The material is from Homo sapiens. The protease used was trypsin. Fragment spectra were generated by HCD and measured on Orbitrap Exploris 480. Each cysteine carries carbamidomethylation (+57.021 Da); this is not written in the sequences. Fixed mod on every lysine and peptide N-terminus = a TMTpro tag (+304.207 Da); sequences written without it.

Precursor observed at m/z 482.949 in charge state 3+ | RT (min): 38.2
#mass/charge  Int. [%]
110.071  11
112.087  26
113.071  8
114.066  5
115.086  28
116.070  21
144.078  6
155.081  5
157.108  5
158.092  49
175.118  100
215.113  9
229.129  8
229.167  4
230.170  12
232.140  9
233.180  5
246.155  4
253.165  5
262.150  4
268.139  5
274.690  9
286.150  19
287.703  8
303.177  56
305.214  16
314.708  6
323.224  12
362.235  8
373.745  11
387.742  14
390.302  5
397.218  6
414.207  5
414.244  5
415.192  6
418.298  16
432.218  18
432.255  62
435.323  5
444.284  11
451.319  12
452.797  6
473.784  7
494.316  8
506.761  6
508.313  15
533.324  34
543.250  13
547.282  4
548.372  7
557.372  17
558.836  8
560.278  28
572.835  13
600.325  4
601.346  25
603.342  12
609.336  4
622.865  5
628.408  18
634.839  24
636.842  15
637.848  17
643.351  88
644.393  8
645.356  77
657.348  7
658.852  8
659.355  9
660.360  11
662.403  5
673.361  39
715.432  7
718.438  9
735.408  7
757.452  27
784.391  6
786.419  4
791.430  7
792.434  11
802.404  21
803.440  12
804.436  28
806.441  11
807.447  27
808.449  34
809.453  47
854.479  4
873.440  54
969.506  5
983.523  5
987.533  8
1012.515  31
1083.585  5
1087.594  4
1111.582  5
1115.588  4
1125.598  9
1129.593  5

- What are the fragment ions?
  {"175.118": "y1", "303.177": "y3", "873.440": "y8", "158.092": "y1-NH3", "673.361": "y6", "1012.515": "y9-NH3", "560.278": "y5", "757.452": "b4-NH3", "112.087": "Imm-R-NH3", "601.346": "b8^2", "802.404": "y7", "286.150": "y3-NH3", "432.218": "y4", "628.408": "b3-NH3", "557.372": "b2-NH3", "418.298": "b1", "305.214": "whole tag", "508.313": "b6^2", "387.742": "b4^2", "543.250": "y5-NH3", "572.835": "b7^2", "323.224": "b3^2", "444.284": "b5^2", "229.129": "y2-NH3", "287.703": "b2^2", "314.708": "b3-NH3^2", "506.761": "y9-NH3^2", "415.192": "y4-NH3", "784.391": "y7-H2O", "157.108": "y1-H2O", "390.302": "a1", "414.207": "y4-H2O", "268.139": "y7^3", "246.155": "y2"}

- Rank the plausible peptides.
  LRAELQEGAR
Conf.: high, 99%